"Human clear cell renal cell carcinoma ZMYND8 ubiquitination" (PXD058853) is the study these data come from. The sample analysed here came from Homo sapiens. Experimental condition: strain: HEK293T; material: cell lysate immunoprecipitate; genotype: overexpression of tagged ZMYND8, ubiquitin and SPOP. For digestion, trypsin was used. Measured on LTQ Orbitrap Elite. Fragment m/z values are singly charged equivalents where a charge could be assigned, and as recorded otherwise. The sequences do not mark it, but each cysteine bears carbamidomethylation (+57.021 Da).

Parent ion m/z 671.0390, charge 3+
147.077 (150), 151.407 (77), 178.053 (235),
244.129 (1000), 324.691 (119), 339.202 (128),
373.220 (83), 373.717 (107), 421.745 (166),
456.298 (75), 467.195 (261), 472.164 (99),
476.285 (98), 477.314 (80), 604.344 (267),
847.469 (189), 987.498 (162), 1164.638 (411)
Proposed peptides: {"KDLPPPPPPPQPPAPIQPQ": 0.90}
Formula: C95H147N23O25 | Error: +0.7 ppm | Species: Homo sapiens | Measured neutral mass: 2010.095 Da | Order taken from the database: K1-D2, L3-P6, P9-Q11, P12-P18
Peak assignments: 147.077: y1, 847.469: y8, 244.129: b2, 324.691: b6 2+, 373.220: b7 2+, 421.745: b8 2+, 1164.638: b11, 339.202: b3-H2O, 604.344: int PPAPIQ